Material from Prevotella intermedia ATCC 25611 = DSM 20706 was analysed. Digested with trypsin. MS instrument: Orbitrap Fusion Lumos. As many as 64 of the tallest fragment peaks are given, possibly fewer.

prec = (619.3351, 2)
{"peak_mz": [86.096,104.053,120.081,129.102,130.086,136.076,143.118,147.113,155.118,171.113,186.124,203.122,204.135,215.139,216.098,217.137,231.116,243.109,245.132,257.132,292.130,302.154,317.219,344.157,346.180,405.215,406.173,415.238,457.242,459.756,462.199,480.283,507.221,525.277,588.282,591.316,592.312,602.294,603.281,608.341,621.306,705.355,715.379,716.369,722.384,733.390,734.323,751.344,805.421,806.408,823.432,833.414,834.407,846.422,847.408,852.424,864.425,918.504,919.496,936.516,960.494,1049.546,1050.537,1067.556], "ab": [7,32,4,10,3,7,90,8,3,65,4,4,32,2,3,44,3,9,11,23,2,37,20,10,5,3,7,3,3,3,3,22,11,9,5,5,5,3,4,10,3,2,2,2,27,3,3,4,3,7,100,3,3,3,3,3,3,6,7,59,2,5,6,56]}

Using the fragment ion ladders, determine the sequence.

Precursor at m/z 619.3351 and 2+, hence neutral mass 1236.656 Da.

y ions: C-terminus first, starting mass water plus a proton (19.018):
y1 147.113: +128.095 = K
y2 204.135: +57.022 = G
y3 317.219: +113.084 = L/I
y4 480.283: +163.064 = Y
y5 608.341: +128.058 = Q
y6 722.384: +114.043 = N
y7 823.432: +101.048 = T
y8 936.516: +113.084 = L/I
y9 1067.556: +131.040 = M
Subtract the last y ion from the whole peptide (MH+): 170.11 = a mass that would fit A + V, or G + L/I

b ladder (N-terminus first), start = proton (1.007):
b2 171.113: +170.106 = a mass that would fit A + V, or G + L/I
b3 302.154: +131.041 = M
b4 415.238: +113.084 = L/I

Result: (170.106 Da)MLTNQYLGK, incomplete where a mass is shown. L is written for L/I.

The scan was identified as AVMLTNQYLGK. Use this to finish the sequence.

The gap of 170.106 is AV, calculated 170.106.
Total: 1236.654 Da calculated, 1236.656 Da from the precursor.

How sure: 99%
Assignments: [(86.096, "immonium L/I"), (104.053, "immonium M"), (129.102, "y1-18"), (130.086, "y1-17"), (136.076, "immonium Y"), (143.118, "a2"), (147.113, "y1"), (171.113, "b2"), (186.124, "y2-18"), (203.122, "int(VM-28)"), (204.135, "y2"), (215.139, "int(LT)"), (216.098, "int(TN)"), (217.137, "int(ML-28)"), (231.116, "int(VM)"), (243.109, "int(NQ)"), (245.132, "int(ML)"), (292.130, "int(QY)"), (302.154, "b3"), (317.219, "y3"), (344.157, "int(TNQ)"), (346.180, "int(MLT)"), (405.215, "int(QYL)"), (406.173, "int(NQY)"), (415.238, "b4"), (457.242, "int(LTNQ)"), (459.756, "y8-18(2+)"), (480.283, "y4"), (507.221, "int(TNQY)"), (525.277, "y9-18(2+)"), (591.316, "y5-17"), (608.341, "y5"), (705.355, "y6-17"), (722.384, "y6"), (805.421, "y7-18"), (806.408, "y7-17"), (823.432, "y7"), (918.504, "y8-18"), (919.496, "y8-17"), (936.516, "y8"), (1049.546, "y9-18"), (1050.537, "y9-17"), (1067.556, "y9")]